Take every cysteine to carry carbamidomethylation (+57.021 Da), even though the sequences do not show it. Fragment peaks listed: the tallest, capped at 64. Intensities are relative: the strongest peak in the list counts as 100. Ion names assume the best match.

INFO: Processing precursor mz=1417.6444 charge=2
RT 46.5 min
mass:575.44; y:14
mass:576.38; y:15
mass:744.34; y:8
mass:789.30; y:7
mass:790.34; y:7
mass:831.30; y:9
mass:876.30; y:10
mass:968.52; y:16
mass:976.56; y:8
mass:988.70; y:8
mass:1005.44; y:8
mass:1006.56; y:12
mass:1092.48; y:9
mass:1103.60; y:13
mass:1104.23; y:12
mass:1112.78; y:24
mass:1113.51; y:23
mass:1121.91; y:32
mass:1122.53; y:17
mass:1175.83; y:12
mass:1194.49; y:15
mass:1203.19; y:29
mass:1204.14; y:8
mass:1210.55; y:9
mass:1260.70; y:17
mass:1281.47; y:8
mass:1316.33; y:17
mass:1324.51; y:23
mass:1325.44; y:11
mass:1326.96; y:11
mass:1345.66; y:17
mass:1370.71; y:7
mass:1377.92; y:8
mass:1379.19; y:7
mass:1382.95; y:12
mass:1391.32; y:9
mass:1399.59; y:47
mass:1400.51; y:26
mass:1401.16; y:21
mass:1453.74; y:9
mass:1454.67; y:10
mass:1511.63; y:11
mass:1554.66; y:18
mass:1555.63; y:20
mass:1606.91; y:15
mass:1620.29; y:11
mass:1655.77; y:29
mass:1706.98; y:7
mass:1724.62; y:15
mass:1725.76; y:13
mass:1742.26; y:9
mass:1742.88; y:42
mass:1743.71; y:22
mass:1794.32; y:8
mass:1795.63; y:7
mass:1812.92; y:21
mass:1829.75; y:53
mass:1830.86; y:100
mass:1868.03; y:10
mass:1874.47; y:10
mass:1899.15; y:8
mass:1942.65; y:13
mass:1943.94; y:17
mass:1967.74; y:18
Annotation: 968.52 y9+, 1210.55 y11+, 1324.51 y12+, 1453.74 y13+, 1554.66 y14+, 1655.77 y15+, 1742.88 y16+, 1829.75 y17+, 1942.65 y18+, 1121.91 y21++, 1203.19 y22++, 1005.44 b9+, 1092.48 b10+, 1967.74 b18+, 576.38 b5-NH3+, 1325.44 y12+ M+1, 1454.67 y13+ M+1, 1555.63 y14+ M+1, 1743.71 y16+ M+1
Peptide call: SVENYPTTISSTTENNQTEQSSTSTK
Reliability: fairly confident
Monoisotopic mass: 2833.2737 Da | Explained intensity: 36% | Order not fixed by the main ion series: S1-N4, P6-T8, N16-Q17, E19-K26

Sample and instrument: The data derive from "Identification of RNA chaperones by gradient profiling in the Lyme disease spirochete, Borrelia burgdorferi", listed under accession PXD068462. Biological source: Borreliella burgdorferi. Conditions of this sample: run type: fraction series; strain: B31-5A4; material: cell lysate; medium: BSK-II medium; extract: glycerol gradient 10-40% fraction; fraction: fraction 5. Enzymatic digestion was performed using trypsin. Mass spectrometer: LTQ Orbitrap Velos. Fragmentation method: CID. Fragment masses are of low resolution, good to about 0.5 m/z.